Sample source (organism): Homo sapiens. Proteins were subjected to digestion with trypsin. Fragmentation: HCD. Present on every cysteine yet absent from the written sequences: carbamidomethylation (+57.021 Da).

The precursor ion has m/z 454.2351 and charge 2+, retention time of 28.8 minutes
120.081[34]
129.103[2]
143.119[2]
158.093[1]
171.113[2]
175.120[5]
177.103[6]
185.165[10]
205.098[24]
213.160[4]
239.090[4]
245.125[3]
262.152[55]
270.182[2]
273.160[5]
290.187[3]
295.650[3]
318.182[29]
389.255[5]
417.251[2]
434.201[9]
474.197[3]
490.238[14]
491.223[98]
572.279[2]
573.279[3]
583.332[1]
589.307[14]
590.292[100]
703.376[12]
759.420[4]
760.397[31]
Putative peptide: FGIVGGN[Deamidated]SR, probability 0.99
Mods: deamidation on N7 | Chemical formula: C39H62N12O13 | Calculated monoisotopic mass: 906.4559 Da | Precursor error: -0.3 ppm | Intensity explained: 90% | Source protein: Fibulin-7 (FBLN7, Q53RD9) | Taxon: Homo sapiens | Measured neutral mass: 906.456 Da | Stretches of unproven order: G6-N7
What each peak is: 120.081 -> Imm-F, 143.119 -> int. GI-CO, 158.093 -> y1-NH3, 171.113 -> int. GI, 175.120 -> y1, 177.103 -> a2, 185.165 -> int. IV-CO, 205.098 -> b2, 213.160 -> int. IV, 245.125 -> y2-NH3, 262.152 -> y2, 270.182 -> int. GIV, 290.187 -> a3, 295.650 -> y6(2+), 318.182 -> b3, 389.255 -> a4, 417.251 -> b4, 434.201 -> y4, 474.197 -> y5-NH3, 491.223 -> y5, 572.279 -> y6-H2O, 590.292 -> y6, 703.376 -> y7, 760.397 -> y8